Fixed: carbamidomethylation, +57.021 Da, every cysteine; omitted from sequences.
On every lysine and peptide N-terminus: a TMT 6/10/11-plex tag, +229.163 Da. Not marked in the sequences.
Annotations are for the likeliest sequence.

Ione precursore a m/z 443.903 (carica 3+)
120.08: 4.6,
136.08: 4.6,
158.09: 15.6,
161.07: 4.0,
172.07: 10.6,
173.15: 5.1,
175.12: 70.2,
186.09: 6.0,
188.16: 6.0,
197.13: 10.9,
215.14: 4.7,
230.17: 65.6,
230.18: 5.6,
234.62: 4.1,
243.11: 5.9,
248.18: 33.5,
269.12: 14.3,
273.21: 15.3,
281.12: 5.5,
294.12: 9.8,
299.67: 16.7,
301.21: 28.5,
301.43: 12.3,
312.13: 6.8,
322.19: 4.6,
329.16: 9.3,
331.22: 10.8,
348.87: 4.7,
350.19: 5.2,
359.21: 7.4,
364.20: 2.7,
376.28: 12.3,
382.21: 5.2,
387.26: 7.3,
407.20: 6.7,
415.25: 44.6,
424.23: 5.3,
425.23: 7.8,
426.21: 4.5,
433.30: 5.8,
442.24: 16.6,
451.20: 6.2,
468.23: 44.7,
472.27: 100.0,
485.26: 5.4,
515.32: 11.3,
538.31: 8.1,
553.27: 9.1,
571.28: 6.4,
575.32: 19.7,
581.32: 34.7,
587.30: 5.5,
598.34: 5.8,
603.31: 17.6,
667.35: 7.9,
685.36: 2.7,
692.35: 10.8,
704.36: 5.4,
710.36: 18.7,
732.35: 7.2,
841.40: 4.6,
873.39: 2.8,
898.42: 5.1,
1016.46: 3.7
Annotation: b3 472.27; y1 175.12; tag ion 230.17; y4-NH3 468.23; b2 415.25; y5-NH3 581.32; b1 301.21; a4 575.32; y6-NH3 710.36; b4 603.31; y5++ 299.67; y1-NH3 158.09; a1 273.21; y2 331.22; internal NG 172.07; a2 387.26; b5 732.35; y5 598.34; y4 485.26; a5 704.36; internal LD(-h2o)GR 424.23; y8-NH3 898.42; y7-NH3 841.40; y4-NH3++ 234.62; y6++ 364.20
Leading candidate: ANGMELD(-h2o)GRR
Assignment confidence: strong
Theoretical neutral mass: 1328.6822 Da
Matched intensity: 65%
Bond coverage: 8 of 9

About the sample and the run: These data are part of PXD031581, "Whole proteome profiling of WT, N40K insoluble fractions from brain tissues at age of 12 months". The sample comes from Mus musculus. Sample details: run type: fraction series; material: hippocampus; time: 12 months of age; extract: RIPA-insoluble fraction (8 M urea, 2% SDS); tmt mix: wild type and N40K transgenic; fraction: 30. Enzyme used for proteolysis: trypsin. MS/MS on Q Exactive HF, fragmentation by HCD.